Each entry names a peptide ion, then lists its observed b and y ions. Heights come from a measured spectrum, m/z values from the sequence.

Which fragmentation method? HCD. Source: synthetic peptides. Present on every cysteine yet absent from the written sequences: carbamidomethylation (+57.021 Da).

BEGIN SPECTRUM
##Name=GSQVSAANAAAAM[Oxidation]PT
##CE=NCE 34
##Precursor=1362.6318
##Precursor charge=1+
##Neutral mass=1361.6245
Product m/z;height;assignment
145.061;3.8;b2+
217.118;100.0;y2+
273.119;69.5;b3+
364.154;61.3;y3+
372.188;57.9;b4+
459.220;20.7;b5+
506.228;6.5;y5+
530.257;40.0;b6+
577.265;11.6;y6+
601.294;54.9;b7+
715.337;20.0;b8+
786.374;80.4;b9+
857.411;37.3;b10+
928.448;30.4;b11+
999.485;31.0;b12+
END SPECTRUM

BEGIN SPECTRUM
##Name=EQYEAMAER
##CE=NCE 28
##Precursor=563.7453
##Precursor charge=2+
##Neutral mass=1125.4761
Product m/z;height;assignment
175.119;10.5;y1+
258.108;24.4;b2+
304.162;8.7;y2+
375.199;30.9;y3+
421.172;1.9;b3+
435.195;9.2;y7++
506.239;47.6;y4+
550.214;0.6;b4+
577.276;87.7;y5+
706.319;59.8;y6+
869.382;100.0;y7+
END SPECTRUM

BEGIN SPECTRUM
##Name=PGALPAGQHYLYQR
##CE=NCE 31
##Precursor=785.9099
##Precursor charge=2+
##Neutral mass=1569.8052
Product m/z;height;assignment
155.081;9.5;b2+
175.119;6.9;y1+
226.119;67.6;b3+
339.203;27.3;b4+
436.255;1.7;b5+
466.241;6.2;y3+
507.293;1.8;b6+
532.767;2.1;y8++
568.286;1.4;y9++
579.325;5.2;y4+
616.812;57.3;y10++
673.354;14.4;y11++
692.373;1.5;b8+
708.873;3.6;y12++
737.383;4.3;y13++
742.388;7.5;y5+
829.432;1.4;b9+
879.447;8.2;y6+
992.495;1.6;b10+
1007.506;3.8;y7+
1064.527;11.9;y8+
1105.579;1.6;b11+
1135.564;7.8;y9+
1232.617;100.0;y10+
END SPECTRUM

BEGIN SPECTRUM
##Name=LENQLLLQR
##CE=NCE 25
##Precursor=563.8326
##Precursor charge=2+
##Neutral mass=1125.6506
Product m/z;height;assignment
175.119;16.8;y1+
243.134;60.1;b2+
303.178;26.7;y2+
357.177;12.8;b3+
385.748;1.5;y6++
416.262;60.9;y3+
442.769;33.7;y7++
485.235;21.6;b4+
507.291;6.6;y8++
529.346;75.0;y4+
598.320;20.3;b5+
642.430;62.7;y5+
711.404;11.4;b6+
770.488;25.2;y6+
824.488;4.0;b7+
884.531;100.0;y7+
952.546;2.4;b8+
1013.574;13.9;y8+
END SPECTRUM